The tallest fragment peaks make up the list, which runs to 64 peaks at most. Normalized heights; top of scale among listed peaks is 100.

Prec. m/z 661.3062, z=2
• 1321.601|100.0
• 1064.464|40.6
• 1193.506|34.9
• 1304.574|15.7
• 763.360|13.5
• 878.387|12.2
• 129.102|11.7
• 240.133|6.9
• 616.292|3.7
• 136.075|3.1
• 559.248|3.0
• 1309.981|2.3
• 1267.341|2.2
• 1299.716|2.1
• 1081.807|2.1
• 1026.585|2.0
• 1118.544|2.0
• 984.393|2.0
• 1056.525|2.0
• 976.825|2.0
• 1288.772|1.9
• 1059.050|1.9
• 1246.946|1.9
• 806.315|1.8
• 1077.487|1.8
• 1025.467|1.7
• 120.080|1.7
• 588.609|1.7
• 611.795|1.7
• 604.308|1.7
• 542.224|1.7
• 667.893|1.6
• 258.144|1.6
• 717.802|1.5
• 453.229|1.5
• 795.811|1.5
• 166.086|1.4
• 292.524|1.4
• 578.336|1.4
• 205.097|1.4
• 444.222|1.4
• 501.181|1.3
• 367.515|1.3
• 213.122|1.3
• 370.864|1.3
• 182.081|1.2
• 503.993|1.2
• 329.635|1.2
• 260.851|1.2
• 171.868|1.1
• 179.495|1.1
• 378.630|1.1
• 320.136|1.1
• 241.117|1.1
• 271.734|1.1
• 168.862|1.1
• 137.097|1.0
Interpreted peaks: 166.086 y1; 453.229 y3; 616.292 y4; 763.360 y5; 878.387 y6; 1064.464 y7; 1193.506 y8; 258.144 b2; 444.222 b3; 559.248 b4; 1025.467 b7; 240.133 b2-H2O; 241.117 b2-NH3; 542.224 b4-NH3; 1321.601 parent; 120.080 imm. F; 136.075 imm. Y
Call: KEWDFYRMF
Certainty: almost certain
Mods: none | Explained intensity: 73% | Bonds covered: 8 of 8 | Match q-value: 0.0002 | Protein: Protein ARV1 (ARV1, Q9H2C2) | Taxon: Homo sapiens | Order not fixed by the main ion series: none

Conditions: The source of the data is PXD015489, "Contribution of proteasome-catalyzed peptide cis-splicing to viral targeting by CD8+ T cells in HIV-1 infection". The sample comes from Homo sapiens. Recorded for this sample: strain: C8166; material: T cell line cells; treatment: HIV-1 IIIB infection; extract: HLA class I-bound peptides (W6/32 immunoprecipitation). The workflow contained no protease digestion step. The experiment used Orbitrap Fusion Lumos as its mass spectrometer.